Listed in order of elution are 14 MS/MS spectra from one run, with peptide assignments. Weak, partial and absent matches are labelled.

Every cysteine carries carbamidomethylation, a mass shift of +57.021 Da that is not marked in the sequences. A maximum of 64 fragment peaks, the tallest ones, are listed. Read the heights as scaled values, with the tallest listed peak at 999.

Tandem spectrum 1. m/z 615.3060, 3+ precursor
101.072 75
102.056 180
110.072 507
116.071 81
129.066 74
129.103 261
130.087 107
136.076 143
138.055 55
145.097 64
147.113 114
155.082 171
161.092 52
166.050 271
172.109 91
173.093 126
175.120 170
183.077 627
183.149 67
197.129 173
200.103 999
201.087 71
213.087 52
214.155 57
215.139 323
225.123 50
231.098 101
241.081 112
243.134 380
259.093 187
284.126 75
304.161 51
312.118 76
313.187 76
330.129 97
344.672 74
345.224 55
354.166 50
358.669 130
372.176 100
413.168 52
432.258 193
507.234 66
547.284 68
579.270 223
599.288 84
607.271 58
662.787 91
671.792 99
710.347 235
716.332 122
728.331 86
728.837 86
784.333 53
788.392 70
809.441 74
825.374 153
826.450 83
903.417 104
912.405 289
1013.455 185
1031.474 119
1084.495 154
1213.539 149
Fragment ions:
ion	m/z
y1 +R	175.120
y5	599.288
y7 +PI	809.441
a2	161.092
immonium E	102.056
immonium H	110.072
Ranking:
* STTM(ox)SKPGLDPIEHASR with an M+1 precursor [very weak, 25%]
* other [moderate, 75%]
Neutral mass: 1842.896 Da (M+1 peak)

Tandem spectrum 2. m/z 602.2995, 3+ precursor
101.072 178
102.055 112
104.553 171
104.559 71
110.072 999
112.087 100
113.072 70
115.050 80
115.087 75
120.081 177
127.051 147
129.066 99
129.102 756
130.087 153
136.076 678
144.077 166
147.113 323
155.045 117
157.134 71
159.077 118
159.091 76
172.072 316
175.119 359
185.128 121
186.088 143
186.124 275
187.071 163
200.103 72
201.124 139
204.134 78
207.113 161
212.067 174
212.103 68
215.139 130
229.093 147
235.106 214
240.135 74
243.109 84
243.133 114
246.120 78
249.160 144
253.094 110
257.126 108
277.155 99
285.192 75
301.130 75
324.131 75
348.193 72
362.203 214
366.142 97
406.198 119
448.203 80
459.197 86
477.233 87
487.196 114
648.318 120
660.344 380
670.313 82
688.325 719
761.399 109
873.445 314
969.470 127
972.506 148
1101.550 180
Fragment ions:
ion	m/z
y1 +K	147.113
y4 +GGT	362.203
y5 +N(deam)	477.233
y7 +PN	688.325
y9 +GK	873.445
y10 +V	972.506
y11 +E	1101.550
b2 +NG	172.072
b3 +G	229.093
y1-18	129.102
y1-17	130.087
y7-18	670.313
b2-17	155.045
b3-17	212.067
a2	144.077
internal GGQ	243.109
internal GQA	257.126
internal VGK	285.192
internal AYL	348.193
internal YLE	406.198
immonium Q	101.072
immonium E	102.055
immonium Y	136.076
Ranking:
* NGGQAYLEVGKPNN(deam)GGTK [strong, 95%]
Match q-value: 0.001
Species: Bordetella bronchiseptica
Neutral mass: 1803.877 Da

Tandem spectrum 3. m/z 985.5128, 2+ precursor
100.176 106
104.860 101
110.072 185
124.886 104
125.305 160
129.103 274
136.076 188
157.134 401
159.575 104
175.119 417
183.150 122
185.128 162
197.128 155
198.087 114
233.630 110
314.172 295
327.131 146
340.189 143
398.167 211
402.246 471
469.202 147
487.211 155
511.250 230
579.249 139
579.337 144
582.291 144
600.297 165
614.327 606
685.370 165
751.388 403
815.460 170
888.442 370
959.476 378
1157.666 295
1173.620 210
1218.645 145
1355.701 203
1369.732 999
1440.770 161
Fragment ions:
ion	m/z
y1 +R	175.119
y3 +VQ	402.246
y5 +PD	614.327
y6 +H	751.388
y7 +H	888.442
y8 +A	959.476
y10 +TI	1173.620
y12 +PV	1369.732
y12^2	685.370
y13 +A	1440.770
b2 +AI	185.128
b3 +E	314.172
b7	600.297
b13	1218.645
b14 +H	1355.701
b6-18	511.250
b7-18	582.291
a2	157.134
internal PV	197.128
immonium H	110.072
Ranking:
* AIEGSAAPVTIAHHPDVQR with an M+1 precursor [very strong, 99%]
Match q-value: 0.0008
Species: Bordetella bronchiseptica
Neutral mass: 1969.011 Da (M+1 peak)

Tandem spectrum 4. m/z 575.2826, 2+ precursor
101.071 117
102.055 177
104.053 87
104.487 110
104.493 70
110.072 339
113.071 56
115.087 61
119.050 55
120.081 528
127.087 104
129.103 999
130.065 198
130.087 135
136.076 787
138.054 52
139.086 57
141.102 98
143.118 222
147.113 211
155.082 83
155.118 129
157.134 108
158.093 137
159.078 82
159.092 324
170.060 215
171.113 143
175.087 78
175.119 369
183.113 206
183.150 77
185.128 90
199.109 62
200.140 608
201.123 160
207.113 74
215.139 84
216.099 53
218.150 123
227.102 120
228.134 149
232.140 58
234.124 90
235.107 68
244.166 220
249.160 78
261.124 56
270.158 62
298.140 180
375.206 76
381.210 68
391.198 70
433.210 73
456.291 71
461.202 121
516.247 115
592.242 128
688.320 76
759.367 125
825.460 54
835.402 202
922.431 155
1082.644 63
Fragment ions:
ion	m/z
y1 +K	147.113
y2 +A	218.150
y3 +Y	381.210
y7	759.367
y8 +Y	922.431
b2 +NL	228.134
b3 +Y	391.198
y1-18	129.103
y1-17	130.087
y2-17	201.123
a2	200.140
immonium Y	136.076
Ranking:
* NLYAYGSYAK [strong, 90%]
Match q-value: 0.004
Species: Bordetella bronchiseptica
Neutral mass: 1148.551 Da
Peptide ends: one end was not made by the enzyme

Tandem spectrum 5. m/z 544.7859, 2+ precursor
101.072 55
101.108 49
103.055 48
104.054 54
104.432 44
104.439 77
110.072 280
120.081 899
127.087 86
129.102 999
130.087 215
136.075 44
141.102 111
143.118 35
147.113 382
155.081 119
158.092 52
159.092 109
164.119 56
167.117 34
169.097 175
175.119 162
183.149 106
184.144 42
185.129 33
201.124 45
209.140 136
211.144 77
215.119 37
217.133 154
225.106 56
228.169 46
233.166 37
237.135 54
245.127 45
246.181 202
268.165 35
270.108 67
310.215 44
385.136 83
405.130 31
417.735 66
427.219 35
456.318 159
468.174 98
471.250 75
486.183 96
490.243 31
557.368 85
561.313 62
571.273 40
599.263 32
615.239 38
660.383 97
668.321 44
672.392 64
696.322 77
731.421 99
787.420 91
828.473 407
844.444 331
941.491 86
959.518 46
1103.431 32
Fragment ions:
ion	m/z
y1 +K	147.113
y2 +V	246.181
y4 +PI	456.318
y5 +T	557.368
y6 +D	672.392
y7 +D	787.420
y8 +G	844.444
y9 +P	941.491
y9^2	471.250
b2 +FP	245.127
y1-18	129.102
y1-17	130.087
y2-18	228.169
b6-18	615.239
a2	217.133
internal PGD	270.108
internal PIV	310.215
internal PGDD	385.136
internal DTPI	427.219
internal PGDDT	486.183
immonium K	101.108
immonium F	120.081
Ranking:
* FPGDDTPIVK [very strong, 99%]
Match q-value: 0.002
Species: Bordetella bronchiseptica
Neutral mass: 1087.557 Da
Peptide ends: one end was not made by the enzyme

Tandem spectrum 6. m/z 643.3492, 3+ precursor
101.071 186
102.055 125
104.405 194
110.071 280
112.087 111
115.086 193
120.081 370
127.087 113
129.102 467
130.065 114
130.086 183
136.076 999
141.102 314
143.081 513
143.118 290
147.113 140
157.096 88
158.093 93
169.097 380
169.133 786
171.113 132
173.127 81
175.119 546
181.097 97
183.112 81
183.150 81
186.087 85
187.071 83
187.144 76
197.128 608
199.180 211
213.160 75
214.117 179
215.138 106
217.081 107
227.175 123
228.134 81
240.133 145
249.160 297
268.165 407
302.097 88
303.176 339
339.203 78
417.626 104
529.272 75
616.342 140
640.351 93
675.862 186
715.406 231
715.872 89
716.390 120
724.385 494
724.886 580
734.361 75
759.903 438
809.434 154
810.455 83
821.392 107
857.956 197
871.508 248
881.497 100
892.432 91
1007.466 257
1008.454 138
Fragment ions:
ion	m/z
y1 +R	175.119
y2 +Q	303.176
y4 +PE	529.272
y12^2	675.862
y13^2 +P	724.385
y14^2 +A	759.903
y15^2 +V	809.434
y16^2 +P	857.956
b2 +AA	143.081
b3 +A	214.117
y1-17	158.093
y7-18	821.392
y13-17^2	715.872
b10-18	871.508
a2	115.086
internal AAP	240.133
internal APV	268.165
internal AAPV	339.203
immonium Q	101.071
immonium E	102.055
immonium R-17	112.087
y13^2 M+1	724.886
Ranking:
* AAAPVAPPTLSLD(-h2o)GRPEQR [moderate, 75%]
* AAAPVAPPT(-h2o)LSLDGRPEQR [very weak, 5%]
* AAAPVAPPTLS(-h2o)LDGRPEQR [very weak, 5%]
The fragments leave the site open.
Species: Bordetella bronchiseptica
Neutral mass: 1927.026 Da

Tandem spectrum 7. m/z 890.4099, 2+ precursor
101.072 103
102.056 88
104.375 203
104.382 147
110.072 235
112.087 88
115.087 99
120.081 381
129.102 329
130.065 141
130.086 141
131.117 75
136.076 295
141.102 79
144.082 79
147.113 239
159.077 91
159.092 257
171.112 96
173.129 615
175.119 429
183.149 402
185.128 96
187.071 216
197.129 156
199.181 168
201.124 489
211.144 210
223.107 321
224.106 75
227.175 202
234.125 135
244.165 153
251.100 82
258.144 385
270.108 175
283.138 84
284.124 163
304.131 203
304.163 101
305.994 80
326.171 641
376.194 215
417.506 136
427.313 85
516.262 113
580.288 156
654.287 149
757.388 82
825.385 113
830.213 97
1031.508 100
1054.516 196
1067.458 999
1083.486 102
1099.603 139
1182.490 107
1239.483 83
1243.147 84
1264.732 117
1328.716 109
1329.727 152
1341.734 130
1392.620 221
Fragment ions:
ion	m/z
y1 +R	175.119
y3 +SN	376.194
y5 +YD	654.287
y9	1067.458
y10 +D	1182.490
y12 +PL	1392.620
b2 +SI	201.124
b3 +G	258.144
a2	173.129
internal DPG	270.108
internal GEP	284.124
internal PLD	326.171
immonium E	102.056
immonium R-17	112.087
immonium Y	136.076
Ranking:
* SIGEPLDPGCVYDSNR with an M+1 precursor [very strong, 99%]
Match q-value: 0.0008
Species: Bordetella bronchiseptica
Neutral mass: 1778.805 Da (M+1 peak)

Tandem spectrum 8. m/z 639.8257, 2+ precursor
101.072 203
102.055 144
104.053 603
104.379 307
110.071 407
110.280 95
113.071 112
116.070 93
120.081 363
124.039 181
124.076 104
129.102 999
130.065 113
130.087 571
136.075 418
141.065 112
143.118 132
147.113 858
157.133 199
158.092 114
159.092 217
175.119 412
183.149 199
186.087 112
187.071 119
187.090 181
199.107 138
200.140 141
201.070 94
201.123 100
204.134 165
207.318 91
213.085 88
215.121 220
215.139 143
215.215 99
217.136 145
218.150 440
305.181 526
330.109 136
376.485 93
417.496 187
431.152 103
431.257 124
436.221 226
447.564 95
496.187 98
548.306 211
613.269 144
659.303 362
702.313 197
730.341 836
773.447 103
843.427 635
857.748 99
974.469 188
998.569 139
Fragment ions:
ion	m/z
y1 +K	147.113
y2 +A	218.150
y3 +S	305.181
y4 +M	436.221
b6	659.303
b7 +A	730.341
b8 +L	843.427
b9 +M	974.469
y1-18	129.102
y1-17	130.087
y2-18	200.140
y2-17	201.123
immonium M	104.053
Ranking:
* M(ox)LD(-h2o)TTVALMSAK [moderate, 65%]
* M(ox)LDT(-h2o)TVALMSAK [very weak, 10%]
* M(ox)LDTT(-h2o)VALMSAK [very weak, 10%]
* other [very weak, 15%]
The fragments leave the site open.
Species: Bordetella bronchiseptica
Neutral mass: 1277.637 Da

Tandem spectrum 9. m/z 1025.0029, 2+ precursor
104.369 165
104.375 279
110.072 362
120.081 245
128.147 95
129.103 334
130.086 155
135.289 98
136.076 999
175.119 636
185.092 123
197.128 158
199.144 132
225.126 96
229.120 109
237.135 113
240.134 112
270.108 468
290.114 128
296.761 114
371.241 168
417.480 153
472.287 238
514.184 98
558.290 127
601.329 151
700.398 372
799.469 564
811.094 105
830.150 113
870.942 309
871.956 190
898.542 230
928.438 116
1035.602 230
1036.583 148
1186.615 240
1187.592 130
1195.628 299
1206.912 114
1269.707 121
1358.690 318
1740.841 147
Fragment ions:
ion	m/z
y1 +R	175.119
y3 +PV	371.241
y4 +T	472.287
y5 +E	601.329
y6 +V	700.398
y7 +V	799.469
y8 +V	898.542
y9 +H	1035.602
y10 +C	1195.628
y11 +Y	1358.690
y15^2	870.942
b3-18	290.114
b17-18^2	928.438
internal PV	197.128
internal VV	199.144
internal DL	229.120
internal HV	237.135
internal PGD	270.108
immonium H	110.072
immonium Y	136.076
Ranking:
* GSYPGDLYCHVVVETPVR with an M+1 precursor [very strong, 99%]
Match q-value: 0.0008
Species: Bordetella bronchiseptica
Neutral mass: 2047.991 Da (M+1 peak)

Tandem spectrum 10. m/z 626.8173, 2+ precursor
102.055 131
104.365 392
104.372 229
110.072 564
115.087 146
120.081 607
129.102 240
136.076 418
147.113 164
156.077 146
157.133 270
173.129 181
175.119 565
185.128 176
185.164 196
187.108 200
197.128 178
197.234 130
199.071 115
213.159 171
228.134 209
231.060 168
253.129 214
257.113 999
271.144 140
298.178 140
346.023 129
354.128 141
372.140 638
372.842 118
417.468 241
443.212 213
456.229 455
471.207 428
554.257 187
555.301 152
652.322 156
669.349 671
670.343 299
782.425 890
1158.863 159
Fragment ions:
ion	m/z
y1 +R	175.119
y4 +SGH	456.229
y5 +V	555.301
y6 +N	669.349
y7 +L	782.425
b2 +(fo)-ID	257.113
b3 +D	372.140
b4 +V	471.207
y6-17	652.322
b3-18	354.128
a4	443.212
internal VL-28	185.164
internal VS	187.108
internal VL	213.159
internal LN	228.134
internal DD	231.060
immonium H	110.072
Ranking:
* (fo)-IDDVLNVSGHR [strong, 90%]
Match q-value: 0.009
Species: Bordetella bronchiseptica
Neutral mass: 1251.620 Da

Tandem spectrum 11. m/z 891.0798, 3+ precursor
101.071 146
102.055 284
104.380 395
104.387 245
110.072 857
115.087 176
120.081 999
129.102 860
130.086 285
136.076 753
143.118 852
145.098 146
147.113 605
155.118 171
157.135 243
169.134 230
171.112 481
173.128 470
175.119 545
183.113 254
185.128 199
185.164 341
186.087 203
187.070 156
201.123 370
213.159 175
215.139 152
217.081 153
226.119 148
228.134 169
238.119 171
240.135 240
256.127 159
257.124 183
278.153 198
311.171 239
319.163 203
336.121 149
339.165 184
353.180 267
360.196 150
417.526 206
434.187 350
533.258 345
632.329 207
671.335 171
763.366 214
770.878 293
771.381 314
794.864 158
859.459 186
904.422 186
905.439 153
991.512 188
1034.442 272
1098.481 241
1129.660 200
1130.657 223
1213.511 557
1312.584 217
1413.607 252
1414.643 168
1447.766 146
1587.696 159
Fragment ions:
ion	m/z
y1 +K	147.113
y3 +GD	319.163
y4 +N(deam)	434.187
y5 +V	533.258
y6 +V	632.329
y7 +M	763.366
y10 +GDY	1098.481
y11 +D	1213.511
y12 +V	1312.584
y13 +T	1413.607
b8	904.422
y1-18	129.102
y1-17	130.086
b13-18^2	671.335
internal GDY	336.121
immonium H	110.072
immonium F	120.081
immonium Y	136.076
Ranking:
* FDTAHGKFPGTVTVDGDYMVVN(deam)GDK [strong, 90%]
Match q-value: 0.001
Species: Bordetella bronchiseptica
Neutral mass: 2670.218 Da

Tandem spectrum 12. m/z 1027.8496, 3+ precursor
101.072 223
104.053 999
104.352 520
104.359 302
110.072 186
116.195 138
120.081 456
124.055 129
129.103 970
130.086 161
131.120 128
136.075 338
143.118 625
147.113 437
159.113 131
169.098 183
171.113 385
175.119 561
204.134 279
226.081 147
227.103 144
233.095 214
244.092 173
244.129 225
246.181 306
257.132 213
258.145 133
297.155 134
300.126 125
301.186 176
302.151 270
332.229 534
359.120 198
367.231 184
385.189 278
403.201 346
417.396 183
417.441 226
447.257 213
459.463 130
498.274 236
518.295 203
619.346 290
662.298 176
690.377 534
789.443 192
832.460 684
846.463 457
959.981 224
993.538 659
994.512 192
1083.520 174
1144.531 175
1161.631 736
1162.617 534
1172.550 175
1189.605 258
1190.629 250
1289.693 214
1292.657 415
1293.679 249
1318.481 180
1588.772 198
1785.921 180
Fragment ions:
ion	m/z
y1 +K	147.113
y2 +G	204.134
y3 +K	332.229
y4 +D	447.257
y5 +A	518.295
y6 +T	619.346
y7 +A	690.377
y8 +V	789.443
y9 +G	846.463
y10 +F	993.538
y13 +GNQ	1292.657
b2 +GL	171.113
b3 +M	302.151
b4 +T	403.201
b11	1189.605
y1-18	129.103
y1-17	130.086
b4-18	385.189
b5-18	498.274
a2	143.118
internal NE-18	226.081
internal MT	233.095
internal NE	244.092
internal DK	244.129
internal NED	359.120
immonium Q	101.072
immonium M	104.053
immonium F	120.081
Ranking:
* GLMTLTSDKLEVNEDAAGNQFGVATADKGK with an M+1 precursor [strong, 95%]
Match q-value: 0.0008
Species: Bordetella bronchiseptica
Neutral mass: 3080.527 Da (M+1 peak)

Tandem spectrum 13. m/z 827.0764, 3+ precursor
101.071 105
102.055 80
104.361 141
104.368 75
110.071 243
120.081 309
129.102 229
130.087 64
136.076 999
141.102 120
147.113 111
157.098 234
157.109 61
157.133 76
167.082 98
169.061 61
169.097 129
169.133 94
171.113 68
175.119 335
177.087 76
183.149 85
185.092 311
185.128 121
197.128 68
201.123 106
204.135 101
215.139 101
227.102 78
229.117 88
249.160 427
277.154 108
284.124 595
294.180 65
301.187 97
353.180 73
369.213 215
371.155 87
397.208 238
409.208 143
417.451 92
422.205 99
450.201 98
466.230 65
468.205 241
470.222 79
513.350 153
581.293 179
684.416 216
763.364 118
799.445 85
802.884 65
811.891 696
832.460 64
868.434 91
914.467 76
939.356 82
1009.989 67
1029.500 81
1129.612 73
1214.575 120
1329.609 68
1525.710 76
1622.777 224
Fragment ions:
ion	m/z
y1 +R	175.119
y4 +PIK	513.350
y6 +GN	684.416
y7 +D	799.445
y8 +D	914.467
y9 +D	1029.500
y11 +GQ	1214.575
y12 +D	1329.609
y14 +PV	1525.710
y14^2	763.364
y15 +P	1622.777
y15^2	811.891
y16^2 +I	868.434
y19^2 +PAD	1009.989
b2 +YL	277.154
y1-18	157.109
y15-18^2	802.884
a2	249.160
internal PAD	284.124
internal PPV	294.180
internal PSPA	353.180
internal SPAD	371.155
internal PADI	397.208
internal PPVD	409.208
internal PPVDG	466.230
internal PSPAD	468.205
internal PSPADI	581.293
immonium Q	101.071
immonium Y	136.076
Ranking:
* YLPSPADIPPVDGQDDDGNPIKR [very strong, 99%]
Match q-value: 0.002
Species: Bordetella bronchiseptica
Neutral mass: 2478.207 Da
Peptide ends: one end was not made by the enzyme

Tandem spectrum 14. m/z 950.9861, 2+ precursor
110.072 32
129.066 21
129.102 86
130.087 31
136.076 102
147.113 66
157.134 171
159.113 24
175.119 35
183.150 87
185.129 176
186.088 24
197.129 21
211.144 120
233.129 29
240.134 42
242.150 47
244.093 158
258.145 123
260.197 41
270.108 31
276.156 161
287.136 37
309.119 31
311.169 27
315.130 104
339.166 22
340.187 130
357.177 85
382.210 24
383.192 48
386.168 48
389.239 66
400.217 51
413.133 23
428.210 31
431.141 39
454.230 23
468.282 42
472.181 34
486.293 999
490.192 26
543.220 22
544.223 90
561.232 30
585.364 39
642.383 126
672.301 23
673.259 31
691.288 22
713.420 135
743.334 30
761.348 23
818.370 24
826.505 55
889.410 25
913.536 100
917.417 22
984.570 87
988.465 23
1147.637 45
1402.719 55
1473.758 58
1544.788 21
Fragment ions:
ion	m/z
y1 +K	147.113
y2 +E	276.156
y3 +L	389.239
y4 +P	486.293
y5 +V	585.364
y6 +G	642.383
y7 +A	713.420
y8 +L	826.505
y9 +S	913.536
y10 +A	984.570
y11 +Y	1147.637
y14 +D(-h2o)GT	1402.719
y15 +A	1473.758
y16 +A	1544.788
b2 +LA	185.129
b3 +G	242.150
b4 +D	357.177
b5 +A	428.210
y1-18	129.102
y1-17	130.087
y2-18	258.145
y4-18	468.282
b4-18	339.166
a2	157.134
a5	400.217
internal AG	129.066
internal PL-28	183.150
internal VP	197.129
internal PL	211.144
internal AGD	244.093
internal AGDA	315.130
internal PLE	340.187
immonium Y	136.076
Ranking:
* LAGDAAD(-h2o)GTYASLAGVPLEK [moderate, 75%]
* LAGDAADGT(-h2o)YASLAGVPLEK [very weak, 10%]
* other [very weak, 15%]
The fragments leave the site open.
Species: Bordetella bronchiseptica
Neutral mass: 1899.958 Da

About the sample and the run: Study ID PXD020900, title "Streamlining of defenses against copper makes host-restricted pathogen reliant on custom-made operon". Derived from Bordetella bronchiseptica. Sample conditions: material: cells; medium: Stainer-Scholte medium. For digestion, trypsin was used. MS instrument: Q Exactive.